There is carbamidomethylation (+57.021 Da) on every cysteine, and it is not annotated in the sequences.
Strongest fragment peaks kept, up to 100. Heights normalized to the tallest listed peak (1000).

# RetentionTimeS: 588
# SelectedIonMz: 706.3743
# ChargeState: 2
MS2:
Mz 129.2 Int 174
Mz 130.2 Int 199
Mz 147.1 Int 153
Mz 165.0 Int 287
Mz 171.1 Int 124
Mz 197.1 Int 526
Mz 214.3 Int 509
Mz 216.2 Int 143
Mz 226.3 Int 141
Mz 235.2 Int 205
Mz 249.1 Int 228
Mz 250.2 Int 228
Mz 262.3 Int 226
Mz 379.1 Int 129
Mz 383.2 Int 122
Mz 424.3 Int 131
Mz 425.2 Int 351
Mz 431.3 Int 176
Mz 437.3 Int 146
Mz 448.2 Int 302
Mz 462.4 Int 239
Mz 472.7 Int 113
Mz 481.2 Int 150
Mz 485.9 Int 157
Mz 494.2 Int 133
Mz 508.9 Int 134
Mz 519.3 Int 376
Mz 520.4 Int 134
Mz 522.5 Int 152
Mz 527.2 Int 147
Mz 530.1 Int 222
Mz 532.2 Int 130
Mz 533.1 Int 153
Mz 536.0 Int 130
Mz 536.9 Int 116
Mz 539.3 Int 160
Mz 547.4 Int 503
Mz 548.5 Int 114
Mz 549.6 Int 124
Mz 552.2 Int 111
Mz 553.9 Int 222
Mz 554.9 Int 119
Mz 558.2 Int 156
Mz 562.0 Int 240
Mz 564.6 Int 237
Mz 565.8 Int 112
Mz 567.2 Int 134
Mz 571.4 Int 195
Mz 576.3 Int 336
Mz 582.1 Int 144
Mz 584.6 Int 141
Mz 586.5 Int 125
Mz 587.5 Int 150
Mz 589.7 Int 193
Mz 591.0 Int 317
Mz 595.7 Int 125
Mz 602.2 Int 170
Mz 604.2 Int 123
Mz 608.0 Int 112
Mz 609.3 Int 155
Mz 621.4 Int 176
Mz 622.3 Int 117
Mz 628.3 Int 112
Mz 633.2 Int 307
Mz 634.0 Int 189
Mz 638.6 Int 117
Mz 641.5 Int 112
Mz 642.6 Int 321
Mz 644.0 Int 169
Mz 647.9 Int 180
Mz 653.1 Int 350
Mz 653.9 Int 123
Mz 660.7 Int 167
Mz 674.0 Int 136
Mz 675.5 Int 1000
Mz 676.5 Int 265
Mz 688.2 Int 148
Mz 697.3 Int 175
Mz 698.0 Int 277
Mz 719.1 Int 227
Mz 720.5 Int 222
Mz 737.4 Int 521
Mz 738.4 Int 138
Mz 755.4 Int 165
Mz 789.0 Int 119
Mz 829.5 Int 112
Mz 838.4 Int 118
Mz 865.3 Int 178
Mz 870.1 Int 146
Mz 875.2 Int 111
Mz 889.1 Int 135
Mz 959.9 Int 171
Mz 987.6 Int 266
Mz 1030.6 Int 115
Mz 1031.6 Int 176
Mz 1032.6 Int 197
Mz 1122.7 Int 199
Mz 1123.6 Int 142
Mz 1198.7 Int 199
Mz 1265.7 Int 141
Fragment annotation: 147.1: y1+ +K, 262.3: y2+ +D, 425.2: y3+ +Y, 539.3: y4+ +N, 737.4: y6+ +PT, 865.3: y7+ +K, 1198.7: y10+ +PHV, 214.3: b2+ +GR, 448.2: b4+ +PH, 547.4: b5+ +V, 675.5: b6+ +K, 987.6: b9+ +PTN, 1265.7: b11+ +YD, 129.2: y1-H2O+, 130.2: y1-NH3+, 591.0: y10-H2O++, 197.1: b2-NH3+, 431.3: b4-NH3+, 755.4: b7-NH3+, 519.3: a5+, 697.3: precursor-H2O++, 548.5: b5+ isotope, 676.5: b6+ isotope, 738.4: y6+ isotope
Match: GRPHVKPTNYDK (firm)
Mods: none | Chemical formula: C62H98N20O18 | Mass error: -1.9 ppm | Bonds covered: 8 of 11 | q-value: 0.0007 | Protein: tRNA-dihydrouridine(47) synthase [NAD(P)(+)]-like (DUS3L, Q96G46) | Position in protein: 109-120 | Protein's organism: Homo sapiens | Observed mass: 1410.734 Da

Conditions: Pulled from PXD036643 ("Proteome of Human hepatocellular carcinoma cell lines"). The origin of the sample is Homo sapiens. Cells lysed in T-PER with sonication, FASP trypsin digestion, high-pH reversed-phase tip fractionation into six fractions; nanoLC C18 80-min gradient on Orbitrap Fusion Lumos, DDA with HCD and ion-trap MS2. Conditions of this sample: run type: fraction series; strain: HCCLM3; material: cultured cells; health: hepatocellular carcinoma; medium: DMEM with 10% fetal bovine serum; extract: whole-cell lysate tryptic peptides, high-pH reversed-phase fractionated; fraction: 3. Cleavage enzyme: trypsin. Tandem mass spectra were obtained by HCD. Low-resolution MS/MS; allow 0.5 m/z on fragment masses.